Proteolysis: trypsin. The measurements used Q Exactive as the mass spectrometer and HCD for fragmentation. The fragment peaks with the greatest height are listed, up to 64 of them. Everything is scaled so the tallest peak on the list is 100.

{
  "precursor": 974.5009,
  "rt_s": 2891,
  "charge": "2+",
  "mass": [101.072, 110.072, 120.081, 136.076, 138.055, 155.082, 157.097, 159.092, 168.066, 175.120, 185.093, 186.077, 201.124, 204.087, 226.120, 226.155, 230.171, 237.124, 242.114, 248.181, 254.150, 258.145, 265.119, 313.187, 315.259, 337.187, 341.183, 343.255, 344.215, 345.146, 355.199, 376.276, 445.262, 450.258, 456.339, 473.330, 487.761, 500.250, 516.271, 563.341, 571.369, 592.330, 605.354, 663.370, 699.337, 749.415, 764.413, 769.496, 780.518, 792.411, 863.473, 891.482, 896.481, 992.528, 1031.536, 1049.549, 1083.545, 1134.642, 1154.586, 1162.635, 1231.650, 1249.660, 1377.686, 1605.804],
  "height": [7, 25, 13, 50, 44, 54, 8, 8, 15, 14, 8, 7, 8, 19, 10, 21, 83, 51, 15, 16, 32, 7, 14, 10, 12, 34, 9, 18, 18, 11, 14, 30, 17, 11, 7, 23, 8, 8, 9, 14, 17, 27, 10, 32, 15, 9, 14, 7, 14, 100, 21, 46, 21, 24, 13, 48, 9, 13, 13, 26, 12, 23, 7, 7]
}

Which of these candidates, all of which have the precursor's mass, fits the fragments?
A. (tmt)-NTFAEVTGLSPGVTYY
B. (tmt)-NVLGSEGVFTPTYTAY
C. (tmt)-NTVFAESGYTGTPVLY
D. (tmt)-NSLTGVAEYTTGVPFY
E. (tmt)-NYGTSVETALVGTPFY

A. The number of matched b and y ions is 12 for A, 1 for B, 4 for C, 1 for D and 1 for E.

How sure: 99%
Fragment matches:
* 345.146 = y2
* 699.337 = y6
* 344.215 = b1
* 445.262 = b2
* 592.330 = b3
* 663.370 = b4
* 792.411 = b5
* 891.482 = b6
* 992.528 = b7
* 1049.549 = b8
* 1162.635 = b9
* 1249.660 = b10
* 1031.536 = b8-H2O
* 1231.650 = b10-H2O
* 764.413 = a5
* 1134.642 = a9
* 242.114 = int. SPG
* 254.150 = int. PGV
* 258.145 = int. VTG
* 341.183 = int. SPGV
* 355.199 = int. GLSP
* 120.081 = imm. F
* 136.076 = imm. Y
* 230.171 = intact tag